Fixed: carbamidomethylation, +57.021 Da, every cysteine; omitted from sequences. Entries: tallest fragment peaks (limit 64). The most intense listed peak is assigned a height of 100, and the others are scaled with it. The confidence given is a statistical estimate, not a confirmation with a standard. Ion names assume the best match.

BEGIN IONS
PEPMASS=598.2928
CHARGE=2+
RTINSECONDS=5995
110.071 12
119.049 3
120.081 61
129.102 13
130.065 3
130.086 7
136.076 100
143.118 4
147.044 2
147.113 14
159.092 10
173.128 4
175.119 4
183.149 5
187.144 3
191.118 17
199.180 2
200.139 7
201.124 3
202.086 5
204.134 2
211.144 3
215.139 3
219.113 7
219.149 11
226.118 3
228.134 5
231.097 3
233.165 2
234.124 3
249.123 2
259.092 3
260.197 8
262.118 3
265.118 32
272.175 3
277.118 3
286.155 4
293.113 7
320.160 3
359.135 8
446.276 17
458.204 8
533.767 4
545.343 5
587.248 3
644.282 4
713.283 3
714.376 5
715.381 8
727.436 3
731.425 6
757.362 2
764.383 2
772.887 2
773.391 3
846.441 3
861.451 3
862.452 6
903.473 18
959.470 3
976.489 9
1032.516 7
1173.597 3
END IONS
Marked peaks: 147.113 (y1 +K) | 260.197 (y2 +L) | 446.276 (y3 +W) | 545.343 (y4 +V) | 731.425 (y5 +W) | 903.473 (y7 +GD) | 1032.516 (y8 +E) | 293.113 (b2 +YE) | 129.102 (y1-H2O) | 130.086 (y1-NH3) | 265.118 (a2) | 286.155 (WV internal) | 359.135 (GDW internal) | 458.204 (GDWV internal) | 136.076 (immonium Y) | 159.092 (immonium W)
Hits:
* YEGDWVWLK | 0.99
PTMs: none
Molecular formula: C59H78N12O15
Backbone bonds with an ion: 7 of 8
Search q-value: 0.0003
Measured neutral mass: 1194.571 Da
Termini: one end was not made by the enzyme
Order taken from the database: G3-D4

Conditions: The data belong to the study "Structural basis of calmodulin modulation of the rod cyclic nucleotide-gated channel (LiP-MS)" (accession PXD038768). In terms of species, the sample is from Bos taurus. The sample: material: rod outer segment membranes. Proteins were proteolysed with trypsin. Measured on Orbitrap Exploris 480 (HCD).